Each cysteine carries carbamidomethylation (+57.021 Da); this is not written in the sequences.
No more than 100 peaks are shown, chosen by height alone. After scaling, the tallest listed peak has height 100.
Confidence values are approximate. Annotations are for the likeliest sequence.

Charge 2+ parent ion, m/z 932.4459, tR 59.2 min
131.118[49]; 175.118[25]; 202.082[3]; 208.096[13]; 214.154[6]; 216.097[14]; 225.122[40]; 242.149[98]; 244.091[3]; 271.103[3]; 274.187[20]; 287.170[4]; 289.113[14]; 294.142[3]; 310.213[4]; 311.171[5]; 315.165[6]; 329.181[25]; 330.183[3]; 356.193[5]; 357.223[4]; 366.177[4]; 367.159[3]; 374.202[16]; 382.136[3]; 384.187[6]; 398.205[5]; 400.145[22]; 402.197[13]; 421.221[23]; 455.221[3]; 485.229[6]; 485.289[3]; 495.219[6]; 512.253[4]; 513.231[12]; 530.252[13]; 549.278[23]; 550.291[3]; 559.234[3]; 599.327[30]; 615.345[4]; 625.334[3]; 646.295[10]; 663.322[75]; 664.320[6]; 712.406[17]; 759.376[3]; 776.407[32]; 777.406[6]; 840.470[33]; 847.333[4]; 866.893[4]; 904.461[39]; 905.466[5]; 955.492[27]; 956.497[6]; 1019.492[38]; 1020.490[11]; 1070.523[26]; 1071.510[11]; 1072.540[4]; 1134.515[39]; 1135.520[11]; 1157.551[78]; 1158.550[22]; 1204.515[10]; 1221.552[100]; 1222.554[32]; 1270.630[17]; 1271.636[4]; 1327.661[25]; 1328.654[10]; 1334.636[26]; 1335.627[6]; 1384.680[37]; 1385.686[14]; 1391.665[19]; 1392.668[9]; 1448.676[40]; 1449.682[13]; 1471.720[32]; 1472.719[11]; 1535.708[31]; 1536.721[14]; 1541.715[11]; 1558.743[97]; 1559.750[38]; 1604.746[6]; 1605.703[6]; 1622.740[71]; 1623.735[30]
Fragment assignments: 1221.552 y10+ | 242.149 b2+ | 1558.743 y15-CH4SO+ | 1157.551 y10-CH4SO+ | 663.322 y5+ | 1622.740 y15+ | 1448.676 y13+ | 225.122 b2-NH3+ | 904.461 y7+ | 1134.515 y9+ | 1559.750 y15-CH4SO+ isotope | 1019.492 y8+ | 1384.680 y13-CH4SO+ | 840.470 y7-CH4SO+ | 776.407 y6+ | 1222.554 y10+ isotope | 1535.708 y14+ | 1623.735 y15+ isotope | 599.327 y5-CH4SO+ | 955.492 y8-CH4SO+ | 1070.523 y9-CH4SO+ | 1334.636 y11+ | 1327.661 y12-CH4SO+ | 175.118 y1+ | 329.181 b3+ | 549.278 y4+ | 421.221 y3+ | 1158.550 y10-CH4SO+ isotope | 274.187 y2+ | 1391.665 y12+ | 1270.630 y11-CH4SO+ | 712.406 y6-CH4SO+ | 216.097 QS internal | 1385.686 y13-CH4SO+ isotope | 1536.721 y14+ isotope | 289.113 SSGG internal | 530.252 b6+ | 1449.682 y13+ isotope | 513.231 b6-NH3+ | 1020.490 y8+ isotope | 1135.520 y9+ isotope | 1204.515 y10-NH3+ | 646.295 y5-NH3+ | 1328.654 y12-CH4SO+ isotope | 1392.668 y12+ isotope | 664.320 y5+ isotope | 214.154 a2+ | 777.406 y6+ isotope | 315.165 SGGL internal | 956.497 y8-CH4SO+ isotope | 1605.703 y15-NH3+ | 905.466 y7+ isotope | 311.171 b3-H2O+ | 398.205 b4-H2O+ | 356.193 QIN internal | 357.223 y3-CH4SO+ | 866.893 y16-H2O++ | 1271.636 y11-CH4SO+ isotope | 625.334 b7-H2O+ | 202.082 SGG internal | 759.376 y6-NH3+ | 455.221 b5-H2O+ | 330.183 b3+ isotope | 244.091 DQ internal
Best match: IQSSGGLSDDQINQM[Oxidation]VR [near certain]
PTMs: oxidation on M15 | Molecular formula: C74H126N24O30S | Matched intensity: 86% | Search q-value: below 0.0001 | Species: Chlamydomonas reinhardtii | Residues whose order the peaks leave open: I1-Q2

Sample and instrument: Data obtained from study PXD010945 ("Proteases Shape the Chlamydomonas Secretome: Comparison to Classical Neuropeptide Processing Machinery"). The biological source of the sample is Chlamydomonas reinhardtii. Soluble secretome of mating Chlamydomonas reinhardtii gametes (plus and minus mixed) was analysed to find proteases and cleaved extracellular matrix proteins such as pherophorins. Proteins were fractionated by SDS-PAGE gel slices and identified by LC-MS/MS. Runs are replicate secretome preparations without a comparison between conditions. Conditions of this sample: material: soluble secretome of mating gametes; extract: SDS-PAGE gel slice, tryptic digest. The enzyme used for digestion was trypsin. The data come from Orbitrap Fusion.